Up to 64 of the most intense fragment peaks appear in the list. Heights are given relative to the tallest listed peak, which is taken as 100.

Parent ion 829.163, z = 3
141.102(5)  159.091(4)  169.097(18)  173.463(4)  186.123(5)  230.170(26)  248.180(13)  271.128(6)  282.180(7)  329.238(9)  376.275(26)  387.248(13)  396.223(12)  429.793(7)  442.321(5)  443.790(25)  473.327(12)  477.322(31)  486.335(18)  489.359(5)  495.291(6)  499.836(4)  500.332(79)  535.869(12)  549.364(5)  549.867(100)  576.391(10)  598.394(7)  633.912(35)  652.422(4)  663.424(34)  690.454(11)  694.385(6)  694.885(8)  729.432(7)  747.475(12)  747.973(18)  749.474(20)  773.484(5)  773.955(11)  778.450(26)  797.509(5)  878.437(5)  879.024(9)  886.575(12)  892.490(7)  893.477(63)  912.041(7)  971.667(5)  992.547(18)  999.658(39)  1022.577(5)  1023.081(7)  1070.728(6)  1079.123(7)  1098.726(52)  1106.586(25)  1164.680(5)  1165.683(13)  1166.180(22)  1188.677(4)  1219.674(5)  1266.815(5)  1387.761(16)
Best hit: (tmt)-K(tmt)GELLVPAINVN(deam)DSVTK(tmt) (95%)
Modifications: a TMT 6/10/11-plex tag on the N-terminus, a TMT 6/10/11-plex tag on K1, deamidation on N12 and a TMT 6/10/11-plex tag on K17
Molecular formula: C103[13C]12H196N23[15N]3O33
Explained intensity: 76%
Protein match: Adenosylhomocysteinase (CTHT_0031560, G0S4M7)
Location: 173-189
Taxon: Chaetomium thermophilum
Fragment matches: 141.102 = internal PA-CO | 169.097 = internal PA | 230.170 = cleaved tag | 282.180 = internal PAI | 376.275 = y1 | 387.248 = b3++ | 396.223 = internal PAIN | 443.790 = b4++ | 477.322 = y2 | 495.291 = internal PAINV | 500.332 = b5++ | 549.867 = b6++ | 576.391 = y3 | 598.394 = b7++ | 633.912 = b8++ | 663.424 = y4 | 690.454 = b9++ | 694.385 = y11++ | 694.885 = y11++ isotope | 747.475 = b10++ | 747.973 = b10++ isotope | 773.484 = b3 | 778.450 = y5 | 886.575 = b4 | 893.477 = y6 | 912.041 = b13++ | 971.667 = a5 | 992.547 = y7 | 999.658 = b5 | 1070.728 = a6 | 1098.726 = b6 | 1106.586 = y8 | 1219.674 = y9 | 1266.815 = b8 | 1387.761 = y11

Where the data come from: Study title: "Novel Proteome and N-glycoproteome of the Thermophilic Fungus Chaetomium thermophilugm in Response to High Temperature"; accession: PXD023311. The sample is from Thermochaetoides thermophila. Recorded for this sample: strain: CGMCC 3.17990; material: mycelium; medium: CCM medium; time: 3 days growth; temperature: 30, 50 and 55 °C mixed in one TMT set; fraction: 7. Proteolysis was carried out with trypsin. Measured on Q Exactive Plus (HCD).